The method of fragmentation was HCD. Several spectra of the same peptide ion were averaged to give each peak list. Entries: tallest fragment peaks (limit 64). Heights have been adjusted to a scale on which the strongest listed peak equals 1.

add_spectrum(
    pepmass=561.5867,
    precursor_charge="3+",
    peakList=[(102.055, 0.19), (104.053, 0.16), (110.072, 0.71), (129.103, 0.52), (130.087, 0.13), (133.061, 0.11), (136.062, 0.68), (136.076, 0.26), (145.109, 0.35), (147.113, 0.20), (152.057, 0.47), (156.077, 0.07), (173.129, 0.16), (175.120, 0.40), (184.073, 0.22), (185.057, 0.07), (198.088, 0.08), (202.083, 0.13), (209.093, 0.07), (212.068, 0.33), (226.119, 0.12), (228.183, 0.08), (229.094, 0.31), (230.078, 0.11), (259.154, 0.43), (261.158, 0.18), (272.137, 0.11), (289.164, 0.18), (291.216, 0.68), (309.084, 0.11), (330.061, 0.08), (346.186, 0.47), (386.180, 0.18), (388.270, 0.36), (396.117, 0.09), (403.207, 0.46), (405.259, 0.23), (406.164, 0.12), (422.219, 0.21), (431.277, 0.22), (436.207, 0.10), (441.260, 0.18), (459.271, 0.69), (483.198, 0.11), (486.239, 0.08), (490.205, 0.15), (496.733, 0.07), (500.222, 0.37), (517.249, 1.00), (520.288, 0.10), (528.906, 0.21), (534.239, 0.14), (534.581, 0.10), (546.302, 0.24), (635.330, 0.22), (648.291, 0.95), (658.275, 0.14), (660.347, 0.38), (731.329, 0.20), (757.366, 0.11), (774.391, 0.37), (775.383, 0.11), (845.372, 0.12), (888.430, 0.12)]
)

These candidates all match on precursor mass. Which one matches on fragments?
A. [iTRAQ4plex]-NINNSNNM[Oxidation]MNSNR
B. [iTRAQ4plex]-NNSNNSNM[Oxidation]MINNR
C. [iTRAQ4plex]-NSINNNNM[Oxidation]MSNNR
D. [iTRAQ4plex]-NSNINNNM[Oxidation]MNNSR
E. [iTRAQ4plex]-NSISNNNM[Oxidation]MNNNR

Selected: E, [iTRAQ4plex]-NSISNNNM[Oxidation]MNNNR.

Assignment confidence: 0.98
Ion assignments: 104.053 [immonium M] | 145.109 [intact tag] | 175.120 [y(1)] | 184.073 [SN-H2O internal] | 202.083 [SN internal] | 229.094 [NN internal] | 259.154 [b(1)] | 272.137 [y(2)-NH3] | 289.164 [y(2)] | 346.186 [b(2)] | 386.180 [y(3)-NH3] | 403.207 [y(3)] | 431.277 [a(3)] | 441.260 [b(3)-H2O] | 459.271 [b(3)] | 500.222 [y(4)-NH3] | 517.249 [y(4)] | 546.302 [b(4)] | 648.291 [y(5)] | 660.347 [b(5)] | 731.329 [y(6)-CH4SO] | 757.366 [b(6)-NH3] | 774.391 [b(6)] | 775.383 [b(6)+i] | 845.372 [y(7)-CH4SO] | 888.430 [b(7)]